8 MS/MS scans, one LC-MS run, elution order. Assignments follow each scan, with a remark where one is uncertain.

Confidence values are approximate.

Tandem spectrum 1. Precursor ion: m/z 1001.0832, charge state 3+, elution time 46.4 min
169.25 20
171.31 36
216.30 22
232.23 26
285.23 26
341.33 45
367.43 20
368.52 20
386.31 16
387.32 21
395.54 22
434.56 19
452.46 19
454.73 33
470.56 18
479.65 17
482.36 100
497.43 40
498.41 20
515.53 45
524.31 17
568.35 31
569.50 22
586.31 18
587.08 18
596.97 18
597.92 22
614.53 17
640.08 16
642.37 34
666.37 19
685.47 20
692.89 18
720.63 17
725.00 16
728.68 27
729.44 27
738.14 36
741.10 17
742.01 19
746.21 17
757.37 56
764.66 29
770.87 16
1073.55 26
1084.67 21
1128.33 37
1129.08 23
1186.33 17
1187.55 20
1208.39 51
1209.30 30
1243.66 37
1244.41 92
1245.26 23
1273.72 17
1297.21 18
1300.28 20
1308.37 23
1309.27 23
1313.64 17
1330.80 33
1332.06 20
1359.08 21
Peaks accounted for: 171.31 b_2 | 232.23 y_2 | 285.23 b_3 | 386.31 b_4 | 482.36 y_4 | 497.43 b_5-H2O | 568.35 b_6-H2O | 586.31 b_6 | 614.53 b_11++ | 738.14 b_13++ | 757.37 y_6 | 1073.55 y_9 | 1084.67 y_19++ | 1128.33 y_20++ | 1208.39 y_21++ | 1243.66 y_22++ | 1273.72 y_11 | 1308.37 y_23++ | 1313.64 y_12-NH3 | 1330.80 y_12
Assignment: LGNTEAC[+57.0215]SPC[+57.0215]HC[+57.0215]SPVGSLSTQC[+57.0215]DSYGR selected as M+1
Conf.: 85%
Could also be: none of these, probability 15%
Monoisotopic mass: 2999.2266 Da; Protein: Laminin subunit gamma-1 (Lamc1, P02468); Order not fixed by the main ion series: L1-G2, P9-H11, C12-S13, P14-V15, S17-L18, S19-Q21, C22-D23, S24-Y25, G26-R27

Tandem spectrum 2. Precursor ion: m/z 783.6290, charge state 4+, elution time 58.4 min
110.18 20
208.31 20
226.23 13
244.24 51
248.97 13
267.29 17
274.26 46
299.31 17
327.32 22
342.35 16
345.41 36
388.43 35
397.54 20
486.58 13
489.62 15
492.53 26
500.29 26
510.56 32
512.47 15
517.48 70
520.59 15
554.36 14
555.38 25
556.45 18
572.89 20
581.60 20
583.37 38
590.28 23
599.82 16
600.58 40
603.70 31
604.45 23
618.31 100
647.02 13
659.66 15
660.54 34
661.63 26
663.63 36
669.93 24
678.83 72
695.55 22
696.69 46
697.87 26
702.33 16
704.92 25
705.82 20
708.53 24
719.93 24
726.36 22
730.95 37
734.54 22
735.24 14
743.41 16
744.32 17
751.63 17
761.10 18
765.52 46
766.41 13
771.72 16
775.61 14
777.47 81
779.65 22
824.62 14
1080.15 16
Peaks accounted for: 110.18 immonium H | 299.31 a_2 | 327.32 b_2 | 397.54 y_3 | 512.47 y_4 | 581.60 y_15+++ | 583.37 y_5 | 603.70 b_9++ | 663.63 b_16+++ | 695.55 b_11++ | 696.69 y_6 | 697.87 y_6 M+1 | 726.36 y_19+++ or b_18+++ | 824.62 y_7
Assignment: YYQHLYSIHLAEQPEDSTMQLADHIK selected as M+1
Conf.: 60%
Could also be: YYQHLYSIHLAEQPEDSTMQ[+0.9840]LADHIK, probability 20%; none of these, probability 20%

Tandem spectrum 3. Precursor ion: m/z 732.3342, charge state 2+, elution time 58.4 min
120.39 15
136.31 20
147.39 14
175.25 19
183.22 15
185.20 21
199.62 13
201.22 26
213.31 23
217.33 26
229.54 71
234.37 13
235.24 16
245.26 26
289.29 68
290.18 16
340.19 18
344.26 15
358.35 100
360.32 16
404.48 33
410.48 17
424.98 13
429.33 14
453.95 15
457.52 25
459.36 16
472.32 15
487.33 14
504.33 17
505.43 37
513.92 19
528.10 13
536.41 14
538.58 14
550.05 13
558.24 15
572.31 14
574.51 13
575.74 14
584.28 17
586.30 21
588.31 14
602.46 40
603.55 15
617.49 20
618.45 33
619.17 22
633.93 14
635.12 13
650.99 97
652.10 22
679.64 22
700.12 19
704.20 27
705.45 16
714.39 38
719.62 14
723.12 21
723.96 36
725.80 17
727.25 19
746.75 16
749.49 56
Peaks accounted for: 175.25 y_1 | 201.22 a_2 | 289.29 y_2 | 358.35 b_3 | 404.48 y_3 | 457.52 b_4 | 505.43 y_4 | 586.30 b_5 | 618.45 y_5 | 749.49 y_6
Assignment: IDEVEEMLTN[+0.9840]NR
Conf.: 75%
Could also be: IDEVEEMLTNN[+0.9840]R, probability 25%
Protein: NADH dehydrogenase [ubiquinone] iron-sulfur protein 2, mitochondrial (Ndufs2, Q91WD5)

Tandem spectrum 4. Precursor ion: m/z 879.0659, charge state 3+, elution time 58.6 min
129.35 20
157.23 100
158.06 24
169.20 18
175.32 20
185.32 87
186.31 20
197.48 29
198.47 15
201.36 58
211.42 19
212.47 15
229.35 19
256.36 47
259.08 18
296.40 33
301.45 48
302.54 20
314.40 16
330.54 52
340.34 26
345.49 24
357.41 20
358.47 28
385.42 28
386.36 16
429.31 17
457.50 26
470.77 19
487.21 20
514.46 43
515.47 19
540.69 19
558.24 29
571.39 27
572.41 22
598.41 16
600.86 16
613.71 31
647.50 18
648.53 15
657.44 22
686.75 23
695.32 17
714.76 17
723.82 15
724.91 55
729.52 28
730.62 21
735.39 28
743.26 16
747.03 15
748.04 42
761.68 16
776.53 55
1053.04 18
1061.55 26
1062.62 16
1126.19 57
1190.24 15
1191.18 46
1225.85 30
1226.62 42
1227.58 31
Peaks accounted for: 157.23 a_2 | 185.32 b_2 | 229.35 y_4++ | 256.36 b_3 | 301.45 y_3 | 357.41 a_4 | 385.42 b_4 | 457.50 y_4 | 514.46 b_5 | 515.47 b_5 M+1 | 748.04 y_13++ | 776.53 y_14++ | 1061.55 y_19++ | 1126.19 y_20++
Assignment: ALAEEVEVQDGPN[+0.9840]DDGEMFMRPGK
Conf.: 35%
Could also be: none of these, probability 65%

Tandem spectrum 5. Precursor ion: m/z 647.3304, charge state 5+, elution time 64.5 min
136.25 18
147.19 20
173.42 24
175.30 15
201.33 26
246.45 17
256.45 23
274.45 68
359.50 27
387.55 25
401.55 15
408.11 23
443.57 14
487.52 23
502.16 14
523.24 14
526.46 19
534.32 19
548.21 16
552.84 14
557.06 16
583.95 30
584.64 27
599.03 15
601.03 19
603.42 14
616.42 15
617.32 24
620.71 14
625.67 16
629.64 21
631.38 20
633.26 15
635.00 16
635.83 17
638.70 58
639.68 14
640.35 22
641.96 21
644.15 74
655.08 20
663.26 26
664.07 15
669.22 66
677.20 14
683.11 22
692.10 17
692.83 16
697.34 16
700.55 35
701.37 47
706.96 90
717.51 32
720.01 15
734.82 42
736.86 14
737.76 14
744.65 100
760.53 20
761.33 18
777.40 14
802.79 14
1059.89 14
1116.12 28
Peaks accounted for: 136.25 immonium Y | 147.19 y_1 | 173.42 b_2 | 359.50 y_6++ | 487.52 y_4 | 502.16 y_9++ | 616.42 y_5 | 677.20 b_12++ | 717.51 y_6 | 734.82 b_13++
Assignment: TAVIDHHNYDVSDLGQHTLIVADTENLLK selected as M+1
Conf.: 60%
Could also be: TAVIDHHN[+0.9840]YDVSDLGQHTLIVADTENLLK, probability 10%; TAVIDHHNYDVSDLGQ[+0.9840]HTLIVADTENLLK, probability 10%; none of these, probability 20%
Protein: Dolichyl-diphosphooligosaccharide--protein glycosyltransferase 48 kDa subunit (Ddost, O54734)

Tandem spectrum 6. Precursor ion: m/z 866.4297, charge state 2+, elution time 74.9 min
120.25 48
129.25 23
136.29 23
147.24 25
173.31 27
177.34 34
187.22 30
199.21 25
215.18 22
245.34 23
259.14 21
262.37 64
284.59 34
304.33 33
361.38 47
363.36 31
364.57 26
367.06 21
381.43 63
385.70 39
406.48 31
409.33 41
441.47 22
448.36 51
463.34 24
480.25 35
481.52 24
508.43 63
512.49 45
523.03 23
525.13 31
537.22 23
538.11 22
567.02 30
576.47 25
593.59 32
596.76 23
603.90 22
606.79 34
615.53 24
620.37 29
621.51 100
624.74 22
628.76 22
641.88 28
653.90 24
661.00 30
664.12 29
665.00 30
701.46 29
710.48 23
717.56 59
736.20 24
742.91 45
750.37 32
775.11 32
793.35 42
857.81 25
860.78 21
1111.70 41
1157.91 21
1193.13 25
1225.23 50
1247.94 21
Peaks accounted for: 120.25 immonium F | 129.25 y_1-H2O | 147.24 y_1 | 177.34 a_2 | 187.22 b_2-H2O | 245.34 y_2-NH3 or b_3-NH3 | 262.37 y_2 or b_3 | 361.38 y_3 | 409.33 b_4 | 448.36 y_4 | 508.43 b_5 | 621.51 b_6 | 736.20 y_12++ or b_13++ | 857.81 prec-H2O++ | 1111.70 y_9
Assignment: GFGFVLFK[+43.0058]ESESVDK
Conf.: 90%
Monoisotopic mass: 1730.8516 Da; Protein: Heterogeneous nuclear ribonucleoprotein D0 (Hnrnpd, Q60668); Order not fixed by the main ion series: G1-F4, F7-E11, V13-D14

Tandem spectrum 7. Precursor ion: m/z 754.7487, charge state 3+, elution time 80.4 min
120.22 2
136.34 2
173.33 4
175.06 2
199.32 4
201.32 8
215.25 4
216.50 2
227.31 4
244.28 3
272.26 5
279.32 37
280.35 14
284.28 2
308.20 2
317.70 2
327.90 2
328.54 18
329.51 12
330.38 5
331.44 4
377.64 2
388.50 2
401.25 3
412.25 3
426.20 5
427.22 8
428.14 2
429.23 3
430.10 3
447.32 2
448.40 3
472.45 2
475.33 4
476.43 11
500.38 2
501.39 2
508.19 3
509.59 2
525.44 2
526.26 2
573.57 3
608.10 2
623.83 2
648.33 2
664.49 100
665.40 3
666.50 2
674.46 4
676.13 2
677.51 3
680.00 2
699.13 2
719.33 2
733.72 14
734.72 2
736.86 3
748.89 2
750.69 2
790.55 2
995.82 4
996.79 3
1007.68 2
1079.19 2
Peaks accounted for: 175.06 y_1 | 244.28 a_3 | 272.26 b_3 | 664.49 y_17+++ | 733.72 y_12++ | 995.82 y_17++
Assignment: DGVPEGQLPQILHYELLAIR selected as M+1
Conf.: 40%
Could also be: none of these, probability 60%

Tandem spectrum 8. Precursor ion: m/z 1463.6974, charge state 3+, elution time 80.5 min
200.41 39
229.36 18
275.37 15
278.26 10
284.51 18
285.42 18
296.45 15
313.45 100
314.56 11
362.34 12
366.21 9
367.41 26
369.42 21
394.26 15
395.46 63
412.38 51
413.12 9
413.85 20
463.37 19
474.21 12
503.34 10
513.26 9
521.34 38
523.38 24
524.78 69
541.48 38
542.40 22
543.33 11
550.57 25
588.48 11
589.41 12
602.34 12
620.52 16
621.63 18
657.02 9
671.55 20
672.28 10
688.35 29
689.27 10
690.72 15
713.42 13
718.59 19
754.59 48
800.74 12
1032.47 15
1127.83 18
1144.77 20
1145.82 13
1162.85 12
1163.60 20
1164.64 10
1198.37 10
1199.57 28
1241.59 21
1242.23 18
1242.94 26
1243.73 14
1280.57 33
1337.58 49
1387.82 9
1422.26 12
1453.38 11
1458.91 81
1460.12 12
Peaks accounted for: 200.41 b_2 | 275.37 y_2 | 285.42 a_3 | 313.45 b_3 | 362.34 y_3 | 395.46 b_4-NH3 | 412.38 b_4 | 463.37 y_4 | 523.38 b_5-H2O | 541.48 b_5 | 550.57 y_5 | 671.55 b_6-NH3 | 688.35 b_6 | 689.27 b_6 M+1 | 690.72 y_12++ | 713.42 y_6 | 754.59 y_14++ | 1144.77 b_10 | 1242.94 y_11 | 1280.57 y_23++ | 1337.58 y_24++ | 1422.26 y_26++
Assignment: QALVEFEDVLGAC[+57.0215]NAVNYAADNQIYIAGHPAFVN[+0.9840]YSTSQK
Conf.: 55%
Could also be: QALVEFEDVLGAC[+57.0215]NAVNYAADN[+0.9840]QIYIAGHPAFVNYSTSQK, probability 15%; QALVEFEDVLGAC[+57.0215]NAVNYAADNQ[+0.9840]IYIAGHPAFVNYSTSQK, probability 10%; none of these, probability 20%

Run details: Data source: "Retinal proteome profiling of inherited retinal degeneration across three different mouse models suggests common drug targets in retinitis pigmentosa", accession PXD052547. Sample organism: Mus musculus. Conditions of this sample: material: retina; genotype: RhoP23H/WT heterozygous; health: retinitis pigmentosa model (autosomal dominant). Enzyme: trypsin. Instrument = Orbitrap Fusion Lumos; fragmentation = HCD. The fragment scans are low resolution (about ±0.5 m/z).